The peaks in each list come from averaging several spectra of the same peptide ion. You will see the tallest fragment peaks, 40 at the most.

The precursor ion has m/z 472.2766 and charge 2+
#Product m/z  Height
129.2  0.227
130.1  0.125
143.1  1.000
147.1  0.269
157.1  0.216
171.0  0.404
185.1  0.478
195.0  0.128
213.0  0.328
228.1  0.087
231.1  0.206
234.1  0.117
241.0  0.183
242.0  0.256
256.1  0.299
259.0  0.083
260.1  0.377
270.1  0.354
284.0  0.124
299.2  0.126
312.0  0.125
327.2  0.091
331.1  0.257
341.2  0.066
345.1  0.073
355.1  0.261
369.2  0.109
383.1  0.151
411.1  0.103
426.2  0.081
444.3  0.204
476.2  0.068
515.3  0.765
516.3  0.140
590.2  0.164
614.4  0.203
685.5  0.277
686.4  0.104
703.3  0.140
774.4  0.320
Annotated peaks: y1+ 147.1, a2+ 231.1, b2-H2O+ 241.0, y2-H2O+ or b2-NH3+ 242.0, b2+ 259.0, y2+ 260.1, b3-H2O+ 312.0, y3+ 331.1, b4-H2O+ 411.1, y4+ 444.3, y5+ 515.3, y5+ 13C 516.3, y6+ 614.4, y7+ 685.5, y7+ 13C 686.4
Sequences that fit:
  EEAVALALK - 99%
Elemental formula: C42H74N10O14

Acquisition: Taxonomy: Zea mays. Fragmentation was carried out by HCD. Fragments were measured at unit resolution, so match them within 0.5 m/z.